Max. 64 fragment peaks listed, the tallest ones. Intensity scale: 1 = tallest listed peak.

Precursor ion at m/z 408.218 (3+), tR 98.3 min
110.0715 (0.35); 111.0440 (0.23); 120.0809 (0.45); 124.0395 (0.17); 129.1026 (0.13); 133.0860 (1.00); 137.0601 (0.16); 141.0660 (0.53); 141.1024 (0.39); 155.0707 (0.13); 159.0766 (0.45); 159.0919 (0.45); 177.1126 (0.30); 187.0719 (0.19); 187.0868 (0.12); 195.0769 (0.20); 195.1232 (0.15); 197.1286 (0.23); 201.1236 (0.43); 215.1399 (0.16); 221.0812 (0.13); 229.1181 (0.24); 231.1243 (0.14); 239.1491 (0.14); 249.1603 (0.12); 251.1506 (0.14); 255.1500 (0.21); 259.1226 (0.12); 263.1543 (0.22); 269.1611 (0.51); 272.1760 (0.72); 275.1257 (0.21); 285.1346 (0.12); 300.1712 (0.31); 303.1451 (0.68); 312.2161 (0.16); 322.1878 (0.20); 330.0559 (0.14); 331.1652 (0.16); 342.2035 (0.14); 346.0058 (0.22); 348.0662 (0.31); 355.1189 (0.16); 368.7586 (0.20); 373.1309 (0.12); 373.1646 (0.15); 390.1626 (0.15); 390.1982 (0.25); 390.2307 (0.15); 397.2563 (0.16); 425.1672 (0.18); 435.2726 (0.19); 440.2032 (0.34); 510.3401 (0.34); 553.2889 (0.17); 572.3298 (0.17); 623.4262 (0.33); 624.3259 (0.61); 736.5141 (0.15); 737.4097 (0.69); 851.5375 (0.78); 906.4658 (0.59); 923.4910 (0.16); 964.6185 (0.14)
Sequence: GEIWLAIHHF
Confidence: 99%
Modifications: none; Molecular formula: C60H83N15O13; Intensity explained: 28%; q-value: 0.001
Peak identities: imm H (110.07), imm F (120.08), a2 (159.08), imm W (159.09), b2 (187.07), y2-H2O (285.13), y2 (303.15), int. AIH (322.19), int. LAIH (435.27), y3 (440.20), y4 (553.29), y5 (624.33), y6 (737.41), y7 (923.49)
Likely also present: EEIDLLIKHL [z=3] - y2 (269.16), y3 (397.26), y4 (510.34), y5 (623.43), y6 (736.51), y7 (851.54), y8 (964.62)

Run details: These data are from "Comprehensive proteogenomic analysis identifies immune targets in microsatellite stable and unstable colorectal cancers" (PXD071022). Sample species: Homo sapiens. Sample details: material: primary tumor tissue (colon); clinical group: colorectal signet ring cell carcinoma; extract: HLA class I peptides (W6/32 immunoprecipitation). Enzyme: none (no digestion step). The instrument used was Orbitrap Ascend.